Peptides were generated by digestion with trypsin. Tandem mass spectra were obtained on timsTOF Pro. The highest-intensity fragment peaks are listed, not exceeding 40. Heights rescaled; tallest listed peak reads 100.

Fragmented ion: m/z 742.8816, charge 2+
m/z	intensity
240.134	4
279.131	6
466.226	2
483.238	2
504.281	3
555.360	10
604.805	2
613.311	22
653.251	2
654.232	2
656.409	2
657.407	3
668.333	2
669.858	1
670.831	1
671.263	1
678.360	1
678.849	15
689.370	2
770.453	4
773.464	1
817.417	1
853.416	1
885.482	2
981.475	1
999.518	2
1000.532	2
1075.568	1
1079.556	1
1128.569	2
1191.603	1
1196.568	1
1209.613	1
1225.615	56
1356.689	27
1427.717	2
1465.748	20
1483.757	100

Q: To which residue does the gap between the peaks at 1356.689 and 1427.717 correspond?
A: The two peaks differ by 71.028; this matches alanine (A), residue mass 71.037.

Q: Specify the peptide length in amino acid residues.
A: It contains 15 residues.

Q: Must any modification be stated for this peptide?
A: No, there is none to report.

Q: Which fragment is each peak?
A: 279.131 (y2), 504.281 (y4), 689.370 (y6), 817.417 (y7), 1356.689 (y13), 678.849 (y13²⁺), 1427.717 (y14), 668.333 (b8), 853.416 (b10), 981.475 (b11), 999.518 (y9-H2O)

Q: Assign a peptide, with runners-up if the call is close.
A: GAPGQGSIQGQPKPY [firm]

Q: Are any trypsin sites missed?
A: Zero missed sites.

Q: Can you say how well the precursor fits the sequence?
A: A theoretical m/z of 742.8782 puts the error at +4.5 ppm.

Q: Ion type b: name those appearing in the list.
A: b8, b10 and b11.

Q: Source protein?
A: peptidylprolyl isomerase (CCNA_01030, A0A0H3C5B3), residues 83 to 97.